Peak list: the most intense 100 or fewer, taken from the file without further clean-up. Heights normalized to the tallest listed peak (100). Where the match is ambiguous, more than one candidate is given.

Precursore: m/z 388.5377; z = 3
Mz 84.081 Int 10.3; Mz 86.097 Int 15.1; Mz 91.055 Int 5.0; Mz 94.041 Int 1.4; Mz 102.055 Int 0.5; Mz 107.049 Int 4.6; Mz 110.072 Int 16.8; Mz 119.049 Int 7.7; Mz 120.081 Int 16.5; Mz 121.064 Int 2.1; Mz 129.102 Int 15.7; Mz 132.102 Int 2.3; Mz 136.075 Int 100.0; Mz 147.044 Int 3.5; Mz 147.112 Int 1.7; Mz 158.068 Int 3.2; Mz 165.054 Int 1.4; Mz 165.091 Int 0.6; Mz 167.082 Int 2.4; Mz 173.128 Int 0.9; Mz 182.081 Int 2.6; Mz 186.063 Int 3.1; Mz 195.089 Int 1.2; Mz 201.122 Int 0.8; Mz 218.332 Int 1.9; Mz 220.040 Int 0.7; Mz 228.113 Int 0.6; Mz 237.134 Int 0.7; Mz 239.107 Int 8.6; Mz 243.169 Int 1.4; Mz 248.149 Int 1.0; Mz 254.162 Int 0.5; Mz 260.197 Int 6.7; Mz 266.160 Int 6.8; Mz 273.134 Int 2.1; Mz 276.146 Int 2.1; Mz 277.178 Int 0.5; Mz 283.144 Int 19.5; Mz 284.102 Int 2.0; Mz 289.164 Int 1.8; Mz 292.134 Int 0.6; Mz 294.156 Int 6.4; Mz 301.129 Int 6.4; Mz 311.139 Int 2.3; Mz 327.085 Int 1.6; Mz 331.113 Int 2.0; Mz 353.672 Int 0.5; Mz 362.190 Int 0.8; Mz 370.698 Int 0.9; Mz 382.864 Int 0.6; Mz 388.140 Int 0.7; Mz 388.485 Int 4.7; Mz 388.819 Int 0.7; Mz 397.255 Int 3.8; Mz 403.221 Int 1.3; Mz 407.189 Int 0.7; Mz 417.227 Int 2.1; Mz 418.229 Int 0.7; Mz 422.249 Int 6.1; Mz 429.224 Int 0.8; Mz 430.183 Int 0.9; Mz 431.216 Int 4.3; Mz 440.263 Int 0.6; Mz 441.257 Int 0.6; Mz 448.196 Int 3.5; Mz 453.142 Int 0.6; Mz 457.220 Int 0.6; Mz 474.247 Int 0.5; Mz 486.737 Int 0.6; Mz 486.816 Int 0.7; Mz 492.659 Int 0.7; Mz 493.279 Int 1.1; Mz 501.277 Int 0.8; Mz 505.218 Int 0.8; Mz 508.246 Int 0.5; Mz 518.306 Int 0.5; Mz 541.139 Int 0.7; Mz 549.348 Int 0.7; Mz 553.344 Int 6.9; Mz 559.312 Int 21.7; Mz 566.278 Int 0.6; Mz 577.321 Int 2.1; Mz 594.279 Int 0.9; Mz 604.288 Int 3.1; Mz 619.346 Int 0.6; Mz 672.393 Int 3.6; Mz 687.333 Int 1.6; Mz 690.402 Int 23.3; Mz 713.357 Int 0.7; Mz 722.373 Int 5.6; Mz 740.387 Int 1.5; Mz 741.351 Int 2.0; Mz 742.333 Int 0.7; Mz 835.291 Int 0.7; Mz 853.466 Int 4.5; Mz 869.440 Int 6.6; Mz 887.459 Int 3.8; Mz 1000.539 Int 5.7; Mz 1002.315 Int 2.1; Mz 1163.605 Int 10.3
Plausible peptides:
- YFYHGVHKI: firm
PTMs: none
Calculated mass: 1162.5924 Da
Intensity explained: 64%
Species: Homo sapiens
Residues the ladder does not order: G5-V6
Marked peaks: 84.08 imm K-NH3, 86.10 imm L/I, 110.07 imm H, 120.08 imm F, 132.10 y1, 136.08 imm Y, 195.09 internal HG, 237.13 internal VH, 243.17 y2-NH3, 260.20 y2, 266.16 internal HK, 273.13 internal YH-CO, 277.18 y5^2, 283.14 a2, 294.16 internal HGV, 301.13 internal YH, 311.14 b2, 382.86 p-NH3^3, 397.26 y3, 422.25 internal GVHK, 431.22 internal HGVH, 448.20 internal FYH, 457.22 internal YHGV, 505.22 internal FYHG, 508.25 b8-NH3^2, 553.34 y5, 690.40 y6, 853.47 y7, 1000.54 y8, 1163.61 p

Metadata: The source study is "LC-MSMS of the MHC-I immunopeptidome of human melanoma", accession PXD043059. Biological source: Homo sapiens. The sample: extract: MHC class I immunoprecipitated peptides. No protease digestion was performed before the peptides were measured. Source instrument: orbitrap.